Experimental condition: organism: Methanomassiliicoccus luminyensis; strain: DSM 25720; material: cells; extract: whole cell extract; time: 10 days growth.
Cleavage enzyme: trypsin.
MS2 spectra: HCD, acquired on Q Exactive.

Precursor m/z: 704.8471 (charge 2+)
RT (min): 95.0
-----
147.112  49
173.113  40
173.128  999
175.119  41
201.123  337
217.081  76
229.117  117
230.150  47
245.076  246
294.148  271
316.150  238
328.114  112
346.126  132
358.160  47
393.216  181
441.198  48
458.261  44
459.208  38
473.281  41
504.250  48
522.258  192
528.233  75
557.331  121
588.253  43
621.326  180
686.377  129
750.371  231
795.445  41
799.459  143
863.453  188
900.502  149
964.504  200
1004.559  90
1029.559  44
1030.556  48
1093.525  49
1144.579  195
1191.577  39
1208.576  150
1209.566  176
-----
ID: SLDETLEVEVM[+15.9949]K
Match probability: 0.99
Elemental formula: C59H101N13O24S
Theoretical neutral mass: 1407.6803 Da
Mass error: -0.5 ppm
Intensity explained: 85%
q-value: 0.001
Precursor neutral mass: 1407.680 Da
Order taken from the database: S1-L2
Fragment matches: 147.112 [y1]; 173.128 [a2]; 201.123 [b2]; 217.081 [internal DE-CO]; 229.117 [internal LD]; 230.150 [y2-CH4SO]; 245.076 [internal DE]; 294.148 [y2]; 316.150 [b3]; 328.114 [internal DET-H2O]; 346.126 [internal DET]; 358.160 [internal LDE]; 393.216 [y3]; 458.261 [y4-CH4SO]; 459.208 [internal LDET]; 504.250 [y4-H2O]; 522.258 [y4]; 528.233 [b5-H2O]; 557.331 [y5-CH4SO]; 621.326 [y5]; 750.371 [y6]; 799.459 [y7-CH4SO]; 863.453 [y7]; 900.502 [y8-CH4SO]; 964.504 [y8]; 1144.579 [y10-CH4SO]; 1208.576 [y10]